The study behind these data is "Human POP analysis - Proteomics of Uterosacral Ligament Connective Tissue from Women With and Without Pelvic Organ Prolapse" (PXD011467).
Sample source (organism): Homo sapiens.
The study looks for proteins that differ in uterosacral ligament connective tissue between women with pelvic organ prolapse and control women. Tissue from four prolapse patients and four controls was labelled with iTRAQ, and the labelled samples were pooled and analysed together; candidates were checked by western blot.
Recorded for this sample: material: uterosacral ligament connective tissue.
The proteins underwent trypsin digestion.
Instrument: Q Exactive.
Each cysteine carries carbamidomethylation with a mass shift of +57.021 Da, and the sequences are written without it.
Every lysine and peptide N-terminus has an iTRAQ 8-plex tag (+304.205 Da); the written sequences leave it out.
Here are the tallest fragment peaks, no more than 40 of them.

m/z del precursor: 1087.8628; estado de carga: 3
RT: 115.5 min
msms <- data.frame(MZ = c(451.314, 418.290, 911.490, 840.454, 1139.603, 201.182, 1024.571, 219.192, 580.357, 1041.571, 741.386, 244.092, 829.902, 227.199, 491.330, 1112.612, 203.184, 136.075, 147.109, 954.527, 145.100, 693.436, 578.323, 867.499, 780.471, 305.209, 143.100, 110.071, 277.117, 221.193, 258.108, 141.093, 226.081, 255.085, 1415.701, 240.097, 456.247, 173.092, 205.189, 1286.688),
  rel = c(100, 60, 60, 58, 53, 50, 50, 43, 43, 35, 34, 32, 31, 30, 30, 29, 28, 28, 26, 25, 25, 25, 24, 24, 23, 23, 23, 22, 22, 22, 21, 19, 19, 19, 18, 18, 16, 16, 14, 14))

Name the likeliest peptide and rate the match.
#1 LCYVALDFEQEM(+15.99)ATAASSSSLEKS (confidence 0.90)

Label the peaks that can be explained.
y4 = 780.471, y5 = 867.499, y6 = 954.527, y7 = 1041.571, b1 = 418.290, b2 = 578.323, b3 = 741.386, b4 = 840.454, b5 = 911.490, b6 = 1024.571, b7 = 1139.603, b8 = 1286.688, b9 = 1415.701, internal-AT = 173.092, internal-EQ-H2O = 240.097, internal-EQ = 258.108, internal-FE = 277.117, imm Y = 136.075, whole tag = 305.209

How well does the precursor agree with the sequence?
With a calculated m/z of 1087.8753, the error comes to -11.5 ppm.

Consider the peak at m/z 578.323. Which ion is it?
For m/z 578.323, the assignment is b2: the first 2 residues (LC), charge 1+.

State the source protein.
Actin, cytoplasmic 2 (ACTG1, P63261), residues 216 to 239; number of other genes with the same peptide: 2.

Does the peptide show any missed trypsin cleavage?
Number missed: 1, directly after K23.